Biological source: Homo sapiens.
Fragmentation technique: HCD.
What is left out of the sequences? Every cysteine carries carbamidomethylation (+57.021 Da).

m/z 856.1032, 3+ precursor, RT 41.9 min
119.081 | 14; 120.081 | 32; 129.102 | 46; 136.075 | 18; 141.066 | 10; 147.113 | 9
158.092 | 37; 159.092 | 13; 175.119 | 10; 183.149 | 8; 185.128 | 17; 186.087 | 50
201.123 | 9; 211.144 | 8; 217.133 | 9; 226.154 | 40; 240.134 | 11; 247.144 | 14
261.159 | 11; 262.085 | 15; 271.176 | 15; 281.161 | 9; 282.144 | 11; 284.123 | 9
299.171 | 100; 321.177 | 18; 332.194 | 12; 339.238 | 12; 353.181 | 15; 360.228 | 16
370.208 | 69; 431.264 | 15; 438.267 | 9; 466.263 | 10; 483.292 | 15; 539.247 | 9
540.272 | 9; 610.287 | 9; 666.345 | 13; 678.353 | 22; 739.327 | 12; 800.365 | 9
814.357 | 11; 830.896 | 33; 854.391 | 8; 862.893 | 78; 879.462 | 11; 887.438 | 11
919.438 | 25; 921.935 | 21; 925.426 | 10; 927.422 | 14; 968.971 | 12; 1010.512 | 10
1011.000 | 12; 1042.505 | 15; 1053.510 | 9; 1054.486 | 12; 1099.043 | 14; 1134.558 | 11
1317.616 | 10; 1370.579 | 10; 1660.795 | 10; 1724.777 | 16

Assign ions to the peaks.
299.171 [b3], 862.893 [y16^2], 370.208 [b4], 186.087 [b2], 129.102 [y1-H2O], 226.154 [internal PK], 158.092 [a2], 830.896 [y16-CH4SO^2], 120.081 [Imm-F], 919.438 [y17^2], 321.177 [y3], 185.128 [internal AL], 1724.777 [y16], 360.228 [internal LFV], 271.176 [a3], 483.292 [b5], 1042.505 [y19^2], 353.181 [b4-NH3], 431.264 [internal ALFV], 247.144 [internal FV], 1099.043 [y20^2], 332.194 [internal ALF], 739.327 [y7], 339.238 [internal LPK], 968.971 [y18^2], 282.144 [b3-NH3], 261.159 [internal LF], 887.438 [y17-CH4SO^2], 814.357 [y15^2], 1134.558 [y21^2], 925.426 [y9], 466.263 [b5-NH3], 1370.579 [y13], 539.247 [y5], 610.287 [y6], 281.161 [b3-H2O], 147.113 [y1], 211.144 [internal LP], 183.149 [internal LP-CO]

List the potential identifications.
NALALFVLPKEGQMESVEAAM[Oxidation]SSK
Confidence: 0.99

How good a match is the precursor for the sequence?
Against the calculated m/z of 856.1012, the error is +2.3 ppm.

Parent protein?
Thyroxine-binding globulin (SERPINA7, P05543), residues 264 to 287.

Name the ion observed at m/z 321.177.
That's y3 at m/z 321.177, in other words the last 3 residues (SSK), charge 1+.